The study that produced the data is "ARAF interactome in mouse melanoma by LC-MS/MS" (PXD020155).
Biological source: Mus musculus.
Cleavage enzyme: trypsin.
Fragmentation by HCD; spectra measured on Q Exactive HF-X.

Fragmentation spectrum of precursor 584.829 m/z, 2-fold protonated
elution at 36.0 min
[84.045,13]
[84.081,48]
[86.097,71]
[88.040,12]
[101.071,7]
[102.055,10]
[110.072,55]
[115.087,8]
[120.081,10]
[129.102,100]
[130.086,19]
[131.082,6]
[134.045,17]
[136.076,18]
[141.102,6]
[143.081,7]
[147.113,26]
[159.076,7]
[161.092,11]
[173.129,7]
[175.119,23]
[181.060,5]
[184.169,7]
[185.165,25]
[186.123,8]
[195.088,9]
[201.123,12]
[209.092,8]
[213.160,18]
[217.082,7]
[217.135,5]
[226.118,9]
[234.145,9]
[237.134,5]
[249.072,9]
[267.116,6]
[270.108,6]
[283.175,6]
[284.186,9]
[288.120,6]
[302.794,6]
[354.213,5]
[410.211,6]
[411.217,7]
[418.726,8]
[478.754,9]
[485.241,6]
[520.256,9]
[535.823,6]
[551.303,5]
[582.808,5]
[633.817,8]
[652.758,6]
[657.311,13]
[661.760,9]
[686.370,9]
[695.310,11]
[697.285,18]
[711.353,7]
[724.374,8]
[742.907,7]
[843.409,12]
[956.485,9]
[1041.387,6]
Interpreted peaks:
84.045: imm. Q-NH3
84.081: imm. K-NH3
86.097: imm. L/I
101.071: imm. Q
110.072: imm. H
129.102: y1-H2O
130.086: y1-NH3
147.113: y1
185.165: a2
213.160: b2
478.754: y9++
520.256: y5
657.311: y6
843.409: y8
956.485: y9
Candidate: LVISVHGGMQK
How sure: 0.98
Alternatives: none
Monoisotopic mass: 1167.6434 Da
Bond coverage: 5 of 10
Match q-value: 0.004
Protein's organism: Mus musculus
Precursor neutral mass: 1167.643 Da
Residues the ladder does not order: L1-V2, S4-V5, G7-Q10